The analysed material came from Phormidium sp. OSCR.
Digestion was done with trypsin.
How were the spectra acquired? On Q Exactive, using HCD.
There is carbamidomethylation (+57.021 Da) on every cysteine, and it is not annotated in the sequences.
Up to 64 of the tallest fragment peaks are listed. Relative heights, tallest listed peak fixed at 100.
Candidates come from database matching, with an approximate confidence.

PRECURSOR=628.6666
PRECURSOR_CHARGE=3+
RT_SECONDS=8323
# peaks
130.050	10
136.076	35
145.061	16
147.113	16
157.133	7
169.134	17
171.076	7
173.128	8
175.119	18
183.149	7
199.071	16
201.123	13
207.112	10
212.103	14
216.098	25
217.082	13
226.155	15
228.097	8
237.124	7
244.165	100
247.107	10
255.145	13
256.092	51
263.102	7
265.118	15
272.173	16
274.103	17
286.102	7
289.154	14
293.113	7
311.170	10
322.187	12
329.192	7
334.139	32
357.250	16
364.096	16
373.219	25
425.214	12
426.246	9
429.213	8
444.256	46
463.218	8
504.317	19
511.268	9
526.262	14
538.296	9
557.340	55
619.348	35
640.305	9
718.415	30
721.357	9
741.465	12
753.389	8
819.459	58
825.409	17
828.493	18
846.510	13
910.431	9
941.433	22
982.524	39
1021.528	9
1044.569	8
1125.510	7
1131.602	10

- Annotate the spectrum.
  * 175.119 = y1 +R
* 272.173 = y2 +P
* 373.219 = y3 +T
* 444.256 = y4 +A
* 557.340 = y5 +L
* 741.465 = y7 +LA
* 828.493 = y8 +S
* 1044.569 = y10 +SE
* 1131.602 = y11 +S
* 216.098 = b2 +TN
* 526.262 = b5 +PNV
* 640.305 = b6 +N
* 753.389 = b7 +L
* 255.145 = y2-NH3
* 426.246 = y4-H2O
* 199.071 = b2-NH3
* 910.431 = b9-NH3
* 1125.510 = b11-H2O
* 311.170 = PNV internal
* 425.214 = NPNV internal
* 538.296 = PNVNL internal

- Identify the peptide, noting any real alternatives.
  TNPNVNLSSESLALATPR [99%]

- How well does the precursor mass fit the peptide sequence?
  That is an error of +1.7 ppm, since the calculated m/z is 628.6656.